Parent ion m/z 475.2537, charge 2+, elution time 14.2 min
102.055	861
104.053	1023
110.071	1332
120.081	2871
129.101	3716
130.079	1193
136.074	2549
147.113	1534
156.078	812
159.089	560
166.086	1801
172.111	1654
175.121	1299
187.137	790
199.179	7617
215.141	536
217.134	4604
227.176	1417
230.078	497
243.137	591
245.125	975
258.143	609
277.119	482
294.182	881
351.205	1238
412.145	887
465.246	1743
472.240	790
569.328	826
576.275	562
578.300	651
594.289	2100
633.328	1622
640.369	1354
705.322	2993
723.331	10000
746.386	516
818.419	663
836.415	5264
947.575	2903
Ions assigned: 147.113 [y1 +K] | 294.182 [y2 +F] | 351.205 [y3 +G] | 465.246 [y4 +N] | 594.289 [y5 +E] | 723.331 [y6 +E] | 836.415 [y7 +L] | 227.176 [b2 +LL] | 129.101 [y1-H2O] | 576.275 [y5-H2O] | 705.322 [y6-H2O] | 199.179 [a2] | 102.055 [imm(E)] | 120.081 [imm(F)]
Possible sequences: {"LLEENGFK": "99%"}
Molecular formula: C43H68N10O14; Theoretical neutral mass: 948.4916 Da; Precursor mass error: +1.3 ppm; Share of listed intensity explained: 58%; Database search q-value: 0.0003; Order not fixed by the main ion series: none

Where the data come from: Digested with trypsin.